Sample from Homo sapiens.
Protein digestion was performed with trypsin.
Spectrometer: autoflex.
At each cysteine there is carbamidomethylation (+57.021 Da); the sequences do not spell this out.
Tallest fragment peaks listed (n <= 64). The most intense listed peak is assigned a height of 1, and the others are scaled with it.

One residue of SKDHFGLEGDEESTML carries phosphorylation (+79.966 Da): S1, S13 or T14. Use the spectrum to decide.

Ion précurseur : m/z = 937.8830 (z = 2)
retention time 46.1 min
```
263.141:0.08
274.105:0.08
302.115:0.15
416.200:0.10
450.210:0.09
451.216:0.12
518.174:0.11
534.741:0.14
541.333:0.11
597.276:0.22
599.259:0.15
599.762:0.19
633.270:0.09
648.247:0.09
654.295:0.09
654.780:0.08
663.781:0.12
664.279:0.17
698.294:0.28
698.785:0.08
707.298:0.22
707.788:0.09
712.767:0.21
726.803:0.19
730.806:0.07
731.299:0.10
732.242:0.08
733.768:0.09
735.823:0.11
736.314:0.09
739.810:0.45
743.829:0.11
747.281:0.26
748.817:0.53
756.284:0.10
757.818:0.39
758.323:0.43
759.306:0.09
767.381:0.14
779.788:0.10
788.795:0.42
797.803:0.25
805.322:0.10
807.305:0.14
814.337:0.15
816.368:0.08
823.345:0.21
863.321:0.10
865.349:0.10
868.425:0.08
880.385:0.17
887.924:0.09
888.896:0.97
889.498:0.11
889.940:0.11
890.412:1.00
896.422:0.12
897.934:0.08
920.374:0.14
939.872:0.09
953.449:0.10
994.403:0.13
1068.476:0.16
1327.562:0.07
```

The modification resides on S1; written in full, S[Phospho]KDHFGLEGDEESTML. Putting the modification on S1 matches y4+ at 451.216, b12++ at 712.767 and b8+ at 994.403; putting it on S13 does not. Looking at y4+ at 451.216, b12++ at 712.767 and b8+ at 994.403, the match is with S1, not with T14.

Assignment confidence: confident, 99%
Ion assignments:
ion	m/z
b14-H3PO4++ isotope	758.323
b14-H3PO4++	757.818
b13-H2O++	747.281
b14-H2O++	797.803
b5-H3PO4+	597.276
b13-H3PO4++	707.298
b12++	712.767
b15-H3PO4++	823.345
b11-H3PO4++ isotope	599.762
b12-H3PO4++ isotope	664.279
b10-H3PO4+	1068.476
b11-H3PO4++	599.259
b7-H3PO4+	767.381
b10-H3PO4++	534.741
b8+	994.403
b8-H3PO4+	896.422
b12-H3PO4++	663.781
y4+	451.216
b7+	865.349
b15-H2O++	863.321
b13++	756.284
b9-H3PO4+	953.449
b11++	648.247
b4-H3PO4+	450.210
b6-H3PO4+	654.295
y2+	263.141
y12+	1327.562